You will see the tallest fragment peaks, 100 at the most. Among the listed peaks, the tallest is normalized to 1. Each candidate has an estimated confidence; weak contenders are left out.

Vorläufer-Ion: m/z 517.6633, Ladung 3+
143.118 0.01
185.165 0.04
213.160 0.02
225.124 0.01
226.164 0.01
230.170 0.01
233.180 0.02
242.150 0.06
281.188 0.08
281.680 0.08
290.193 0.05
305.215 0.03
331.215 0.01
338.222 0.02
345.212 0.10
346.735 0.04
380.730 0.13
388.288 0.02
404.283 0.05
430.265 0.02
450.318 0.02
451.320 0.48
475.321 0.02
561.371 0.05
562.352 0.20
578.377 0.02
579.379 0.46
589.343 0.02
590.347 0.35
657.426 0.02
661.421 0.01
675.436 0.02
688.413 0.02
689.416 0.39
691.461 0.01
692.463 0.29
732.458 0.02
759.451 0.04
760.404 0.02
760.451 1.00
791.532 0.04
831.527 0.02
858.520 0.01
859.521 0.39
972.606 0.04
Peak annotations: y1 +K(tmtpro) = 451.320, y1++ = 226.164, y2 +Q = 579.379, y2++ = 290.193, y3 +L = 692.463, y3++ = 346.735, y4 +V = 791.532, b1 +(tmtpro)-V = 404.283, b2 +A = 475.321, b3 +D = 590.347, b4 +V = 689.416, b5 +A = 760.451, b6 +V = 859.521, b7 +L = 972.606, y2-H2O = 561.371, y2-NH3++ = 281.680, y3-NH3 = 675.436, y3-NH3++ = 338.222, a3 = 562.352, a4 = 661.421, a5 = 732.458, a6 = 831.527, internal VL-CO = 185.165, internal VL = 213.160, internal LQ = 242.150, intact tag = 305.215
Peptide matches:
1. (tmtpro)-VADVAVLQK(tmtpro) [0.99]
Molecular formula: C58[13C]14H125N13[15N]4O19 | Monoisotopic mass: 1549.9689 Da | Precursor mass error: -0.5 ppm | Matched intensity: 88% | Cleavages seen: 8 of 8 | Measured neutral mass: 1549.968 Da | Cleavage: one end was not made by the enzyme | Order not fixed by the main ion series: none

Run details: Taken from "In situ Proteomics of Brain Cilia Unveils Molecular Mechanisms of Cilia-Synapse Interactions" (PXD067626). The analysed material came from Mus musculus. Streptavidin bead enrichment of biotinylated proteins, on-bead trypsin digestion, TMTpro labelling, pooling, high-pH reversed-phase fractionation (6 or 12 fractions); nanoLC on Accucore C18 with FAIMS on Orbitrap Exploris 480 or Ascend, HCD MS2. The sample: extract: streptavidin-enriched biotinylated proteins; fraction: fraction 7. Digestion: trypsin. Fragmented using HCD.